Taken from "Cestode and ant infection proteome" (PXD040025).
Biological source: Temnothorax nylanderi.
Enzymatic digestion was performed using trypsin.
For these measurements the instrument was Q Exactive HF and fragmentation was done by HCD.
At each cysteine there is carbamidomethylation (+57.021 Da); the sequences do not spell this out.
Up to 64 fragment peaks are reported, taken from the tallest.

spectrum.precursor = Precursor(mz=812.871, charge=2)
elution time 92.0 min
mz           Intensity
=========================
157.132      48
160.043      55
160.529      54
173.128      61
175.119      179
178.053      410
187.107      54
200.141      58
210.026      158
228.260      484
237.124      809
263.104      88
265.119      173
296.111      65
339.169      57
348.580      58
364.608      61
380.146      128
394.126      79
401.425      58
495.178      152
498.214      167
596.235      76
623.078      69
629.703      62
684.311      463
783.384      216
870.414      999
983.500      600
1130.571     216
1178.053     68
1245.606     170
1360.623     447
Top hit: TYDDFLSVSVYCR
Confidence: 0.99
Mods: only the fixed ones
Elemental formula: C72H105N17O24S
Intensity explained: 72%
Precursor neutral mass: 1623.727 Da
Order not fixed by the main ion series: T1-Y2, S9-V10, Y11-C12
Assignments:
175.119  y1
498.214  y3
684.311  y5
783.384  y6
870.414  y7
983.500  y8
1130.571  y9
1245.606  y10
1360.623  y11
265.119  b2
380.146  b3
495.178  b4
237.124  a2
187.107  internal SV
263.104  internal DF
394.126  internal YDD